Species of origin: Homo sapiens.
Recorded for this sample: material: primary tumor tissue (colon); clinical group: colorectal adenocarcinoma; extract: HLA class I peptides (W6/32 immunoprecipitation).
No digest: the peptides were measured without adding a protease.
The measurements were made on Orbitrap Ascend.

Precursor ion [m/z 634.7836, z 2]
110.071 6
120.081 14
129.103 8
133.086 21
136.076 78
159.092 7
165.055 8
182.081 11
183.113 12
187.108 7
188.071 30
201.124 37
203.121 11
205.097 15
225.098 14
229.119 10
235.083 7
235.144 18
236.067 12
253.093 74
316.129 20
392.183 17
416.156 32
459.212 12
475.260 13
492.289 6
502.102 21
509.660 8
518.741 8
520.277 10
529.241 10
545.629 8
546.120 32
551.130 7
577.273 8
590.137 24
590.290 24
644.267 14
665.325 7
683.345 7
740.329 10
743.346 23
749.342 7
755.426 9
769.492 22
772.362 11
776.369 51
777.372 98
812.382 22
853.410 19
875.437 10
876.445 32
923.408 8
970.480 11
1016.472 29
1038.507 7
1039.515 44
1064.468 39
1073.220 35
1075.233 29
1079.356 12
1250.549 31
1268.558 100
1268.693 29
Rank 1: DHYLDKYEW
Estimated probability: 99%
Could also be: n/a
Modified residues: none; Formula: C60H77N13O18; Precursor mass error: +1.3 ppm; Matched intensity: 39%; Cleavages seen: 7 of 8; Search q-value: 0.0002; Observed mass: 1267.553 Da; Residues the ladder does not order: Y7-E8
Peaks accounted for:
m/z 110.07: Imm-H
m/z 136.08: Imm-Y
m/z 159.09: Imm-W
m/z 205.10: y1
m/z 225.10: a2
m/z 235.08: b2-18
m/z 253.09: b2
m/z 316.13: y2-18
m/z 392.18: internal YLD
m/z 416.16: b3
m/z 459.21: b7-18^2
m/z 520.28: internal YLDK
m/z 529.24: b4
m/z 577.27: y8^2
m/z 644.27: b5
m/z 740.33: y5
m/z 772.36: b6
m/z 853.41: y6
m/z 1016.47: y7
m/z 1064.47: b8
m/z 1268.56: parent